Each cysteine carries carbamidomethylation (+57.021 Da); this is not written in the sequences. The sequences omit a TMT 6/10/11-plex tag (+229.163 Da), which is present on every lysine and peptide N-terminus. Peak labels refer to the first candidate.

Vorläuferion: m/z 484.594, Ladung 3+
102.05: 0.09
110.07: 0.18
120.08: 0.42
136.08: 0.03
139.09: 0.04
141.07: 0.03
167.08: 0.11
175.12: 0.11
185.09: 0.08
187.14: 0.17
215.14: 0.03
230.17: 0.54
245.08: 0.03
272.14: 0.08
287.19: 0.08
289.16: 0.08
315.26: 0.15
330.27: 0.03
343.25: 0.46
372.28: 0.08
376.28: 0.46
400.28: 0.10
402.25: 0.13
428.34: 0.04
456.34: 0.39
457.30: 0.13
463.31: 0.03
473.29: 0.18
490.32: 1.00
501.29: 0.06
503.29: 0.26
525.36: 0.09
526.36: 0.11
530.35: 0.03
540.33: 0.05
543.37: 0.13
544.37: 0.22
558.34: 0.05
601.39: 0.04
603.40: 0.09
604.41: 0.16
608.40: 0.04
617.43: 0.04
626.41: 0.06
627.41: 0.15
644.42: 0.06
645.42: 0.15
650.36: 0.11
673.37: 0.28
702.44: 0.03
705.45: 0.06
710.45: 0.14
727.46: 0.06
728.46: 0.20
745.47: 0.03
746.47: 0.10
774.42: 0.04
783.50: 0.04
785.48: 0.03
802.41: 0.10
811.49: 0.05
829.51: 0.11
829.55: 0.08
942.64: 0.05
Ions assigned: 102.05 immonium E; 120.08 immonium F; 175.12 y1; 230.17 tag ion; 272.14 y2-NH3; 287.19 b1; 289.16 y2; 372.28 a2; 400.28 b2; 402.25 y3; 457.30 b3; 503.29 y4; 530.35 a4; 540.33 b4-H2O; 558.34 b4; 650.36 y5; 673.37 b5; 774.42 a6; 802.41 b6
Proposed peptide: GIGTDEFTLNR
Confidence: firm
Matched intensity: 32%
Bond coverage: 10 of 10
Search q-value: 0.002
Measured neutral mass: 1450.760 Da
Order not fixed by the main ion series: none

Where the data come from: This sample is of Homo sapiens origin. Conditions of this sample: material: esophageal biopsy; multiplexed: Barrett's esophagus, paired adjacent normal and non-Barrett's control biopsies. Digestion of the proteins employed trypsin. Mass spectrometer used: Q Exactive HF-X. Multiply charged fragments may be listed at their singly charged m/z, since the data were charge-deconvoluted.